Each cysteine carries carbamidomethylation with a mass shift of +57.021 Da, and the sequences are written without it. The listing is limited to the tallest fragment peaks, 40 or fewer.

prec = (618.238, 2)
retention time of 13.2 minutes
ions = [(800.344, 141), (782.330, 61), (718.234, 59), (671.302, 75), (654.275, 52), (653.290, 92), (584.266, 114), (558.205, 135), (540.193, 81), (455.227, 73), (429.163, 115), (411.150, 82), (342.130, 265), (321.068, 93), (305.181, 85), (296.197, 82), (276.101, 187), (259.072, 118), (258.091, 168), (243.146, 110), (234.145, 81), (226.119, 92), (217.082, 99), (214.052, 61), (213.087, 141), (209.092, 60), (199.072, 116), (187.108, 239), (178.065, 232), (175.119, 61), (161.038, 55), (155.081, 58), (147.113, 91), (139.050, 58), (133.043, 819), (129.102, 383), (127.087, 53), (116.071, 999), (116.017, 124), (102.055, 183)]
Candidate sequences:
1. KNPDESECCP: near certain
Modified residues: only the fixed ones | Monoisotopic mass: 1234.4594 Da | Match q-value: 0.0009 | Taxon: Drosophila melanogaster
Fragment ions: 102.055 imm. E, 116.071 y1, 133.043 imm. C(cam), 226.119 b2-NH3, 243.146 b2, 258.091 y2-H2O, 276.101 y2, 342.130 internal PDE, 429.163 internal PDES, 455.227 b4, 558.205 internal PDESE, 584.266 b5, 653.290 b6-H2O, 654.275 b6-NH3, 671.302 b6, 718.234 internal PDESEC, 782.330 b7-H2O, 800.344 b7

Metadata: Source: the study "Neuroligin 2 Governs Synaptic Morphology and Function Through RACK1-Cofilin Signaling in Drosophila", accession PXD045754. The specimen is from Drosophila melanogaster. Conditions of this sample: extract: affinity pull-down. For digestion, trypsin was used. Precursors were fragmented using HCD; instrument: Q Exactive.